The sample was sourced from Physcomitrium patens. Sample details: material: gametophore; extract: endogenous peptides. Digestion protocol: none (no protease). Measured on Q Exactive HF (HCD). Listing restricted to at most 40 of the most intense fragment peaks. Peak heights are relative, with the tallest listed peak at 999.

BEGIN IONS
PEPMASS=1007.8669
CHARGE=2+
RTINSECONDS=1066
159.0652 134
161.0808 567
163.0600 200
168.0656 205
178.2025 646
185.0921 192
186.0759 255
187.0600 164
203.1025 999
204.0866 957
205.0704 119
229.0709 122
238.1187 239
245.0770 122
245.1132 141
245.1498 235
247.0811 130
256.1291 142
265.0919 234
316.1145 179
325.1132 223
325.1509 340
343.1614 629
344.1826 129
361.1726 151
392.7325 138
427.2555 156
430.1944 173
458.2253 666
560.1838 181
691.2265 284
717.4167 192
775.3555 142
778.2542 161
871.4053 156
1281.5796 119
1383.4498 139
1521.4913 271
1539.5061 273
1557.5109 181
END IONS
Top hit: DEGEEMSSNSDDSSSPSASP
Match confidence: 90%
Modifications: none
Formula: C75H115N21O42S
Calculated mass: 2013.7229 Da
Error: -1.8 ppm
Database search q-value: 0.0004
What each peak is: [(185.0921, "y2-18"), (203.1025, "y2"), (245.0770, "b2"), (256.1291, "y3-18"), (316.1145, "int. EGE"), (343.1614, "y4-18"), (361.1726, "y4"), (458.2253, "y5"), (560.1838, "b5"), (691.2265, "b6"), (778.2542, "b7"), (1383.4498, "b13"), (1539.5061, "b15-18"), (1557.5109, "b15")]